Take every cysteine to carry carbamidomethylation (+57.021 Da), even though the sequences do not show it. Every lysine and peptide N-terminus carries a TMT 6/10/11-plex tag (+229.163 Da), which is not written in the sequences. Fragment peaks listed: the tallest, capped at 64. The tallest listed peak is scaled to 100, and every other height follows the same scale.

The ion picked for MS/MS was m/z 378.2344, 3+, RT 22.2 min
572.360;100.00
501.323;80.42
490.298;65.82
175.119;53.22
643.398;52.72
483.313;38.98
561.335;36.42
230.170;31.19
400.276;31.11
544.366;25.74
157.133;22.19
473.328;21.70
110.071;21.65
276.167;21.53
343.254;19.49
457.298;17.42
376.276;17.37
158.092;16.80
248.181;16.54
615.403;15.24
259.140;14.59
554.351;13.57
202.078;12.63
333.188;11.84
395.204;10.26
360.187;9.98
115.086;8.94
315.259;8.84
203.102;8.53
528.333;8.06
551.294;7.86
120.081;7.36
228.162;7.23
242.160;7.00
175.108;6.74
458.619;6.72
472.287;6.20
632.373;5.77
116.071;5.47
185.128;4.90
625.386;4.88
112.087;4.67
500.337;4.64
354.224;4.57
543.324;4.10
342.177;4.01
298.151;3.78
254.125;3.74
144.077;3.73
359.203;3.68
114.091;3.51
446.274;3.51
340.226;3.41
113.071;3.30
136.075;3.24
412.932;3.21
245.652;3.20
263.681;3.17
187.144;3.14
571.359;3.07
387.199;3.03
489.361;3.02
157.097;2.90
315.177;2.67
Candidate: LGTAAITTR - confident
Molecular formula: C46[13C]4H90N13[15N]O15 | Theoretical neutral mass: 1131.6815 Da | Explained intensity: 76% | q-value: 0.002 | Order not fixed by the main ion series: I6-T7
Peak identities: b4 = 572.360; b3 = 501.323; y4 = 490.298; y1 = 175.119; b5 = 643.398; b3-H2O = 483.313; y5 = 561.335; cleaved tag = 230.170; b2 = 400.276; a4 = 544.366; internal AI-CO = 157.133; a3 = 473.328; y2 = 276.167; b1 = 343.254; y1-NH3 = 158.092; a5 = 615.403; y2-NH3 = 259.140; b4-H2O = 554.351; y3-NH3 = 360.187; a1 = 315.259; internal TT = 203.102; internal TT-CO = 175.108; y4-H2O = 472.287; y6 = 632.373; internal AI = 185.128; b5-H2O = 625.386; immonium R-NH3 = 112.087; y5-H2O = 543.324; y3-H2O = 359.203; y4^2 = 245.652

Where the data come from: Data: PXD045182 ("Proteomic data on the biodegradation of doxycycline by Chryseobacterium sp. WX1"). The sample was taken from Chryseobacterium sp. P567. The peptides come from proteins digested with trypsin. Note that the data were acquired on Orbitrap Exploris 480 with HCD fragmentation.